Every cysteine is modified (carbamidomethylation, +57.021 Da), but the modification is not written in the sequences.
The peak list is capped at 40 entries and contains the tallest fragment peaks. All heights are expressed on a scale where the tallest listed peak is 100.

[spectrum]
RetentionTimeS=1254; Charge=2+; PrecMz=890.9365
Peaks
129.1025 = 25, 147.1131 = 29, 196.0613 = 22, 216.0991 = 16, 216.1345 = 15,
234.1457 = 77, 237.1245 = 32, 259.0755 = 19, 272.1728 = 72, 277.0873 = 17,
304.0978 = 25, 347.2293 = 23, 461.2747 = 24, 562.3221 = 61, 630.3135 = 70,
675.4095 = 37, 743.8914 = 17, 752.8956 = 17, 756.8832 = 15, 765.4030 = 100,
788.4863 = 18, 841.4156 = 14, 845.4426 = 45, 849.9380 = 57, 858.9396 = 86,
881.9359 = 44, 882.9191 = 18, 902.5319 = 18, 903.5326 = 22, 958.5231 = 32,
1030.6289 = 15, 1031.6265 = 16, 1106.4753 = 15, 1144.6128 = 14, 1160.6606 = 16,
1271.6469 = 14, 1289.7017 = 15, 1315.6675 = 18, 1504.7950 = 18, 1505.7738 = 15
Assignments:
147.1131,y1
234.1457,y2
347.2293,y3
461.2747,y4
562.3221,y5
675.4095,y6
788.4863,y7
903.5326,y8
1031.6265,y9
1160.6606,y10
1289.7017,y11
1504.7950,y13
752.8956,y13++
277.0873,b2
1106.4753,b9
129.1025,y1-H2O
216.1345,y2-H2O
743.8914,y13-H2O++
259.0755,b2-H2O
858.9396,p-CH4SO++
881.9359,p-H2O++
216.0991,int. TN
Proposed peptide: EM[+15.9949]TNEEKN[+0.9840]IITNLSK (likely, 80%)
Precursor neutral mass: 1779.858 Da

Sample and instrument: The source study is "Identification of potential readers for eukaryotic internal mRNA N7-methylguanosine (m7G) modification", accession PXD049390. Sampled organism(s): Homo sapiens. The protein sample was treated with trypsin for digestion. Spectrometer: Orbitrap Fusion Lumos.